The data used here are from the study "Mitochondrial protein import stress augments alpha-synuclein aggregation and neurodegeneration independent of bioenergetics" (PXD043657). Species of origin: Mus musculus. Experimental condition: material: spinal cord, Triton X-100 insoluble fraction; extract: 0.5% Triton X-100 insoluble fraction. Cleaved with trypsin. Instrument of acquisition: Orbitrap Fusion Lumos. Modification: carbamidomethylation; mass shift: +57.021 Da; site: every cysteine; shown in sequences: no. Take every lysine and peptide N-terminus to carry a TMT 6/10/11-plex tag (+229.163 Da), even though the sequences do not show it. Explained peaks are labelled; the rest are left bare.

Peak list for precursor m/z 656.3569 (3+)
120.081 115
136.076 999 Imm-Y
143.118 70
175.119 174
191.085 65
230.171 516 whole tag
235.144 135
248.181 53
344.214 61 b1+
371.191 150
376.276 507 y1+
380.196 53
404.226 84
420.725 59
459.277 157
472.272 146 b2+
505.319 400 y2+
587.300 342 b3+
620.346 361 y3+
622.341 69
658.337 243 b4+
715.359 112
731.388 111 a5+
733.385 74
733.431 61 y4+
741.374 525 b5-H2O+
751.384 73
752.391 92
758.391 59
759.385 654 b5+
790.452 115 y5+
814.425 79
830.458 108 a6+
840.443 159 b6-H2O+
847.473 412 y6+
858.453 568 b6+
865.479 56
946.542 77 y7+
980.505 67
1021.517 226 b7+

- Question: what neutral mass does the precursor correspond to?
  1966.049 Da, found by subtracting 1.00728 from the m/z and multiplying the difference by 3.

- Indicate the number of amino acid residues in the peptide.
  Number of residues: 14.

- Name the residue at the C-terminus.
  Lysine, written K.

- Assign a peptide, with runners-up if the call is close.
  NQDATVYVGGLDEK (99%)

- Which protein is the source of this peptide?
  Splicing factor 3B subunit 4 (Sf3b4, Q8QZY9), residues 10 to 23.

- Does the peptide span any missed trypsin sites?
  No, none.

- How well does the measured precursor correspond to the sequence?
  The calculated m/z comes out at 656.3544, for an error of +3.8 ppm.

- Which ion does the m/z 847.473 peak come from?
  m/z 847.473 represents y6+, namely the last 6 residues (GGLDEK), charge 1+.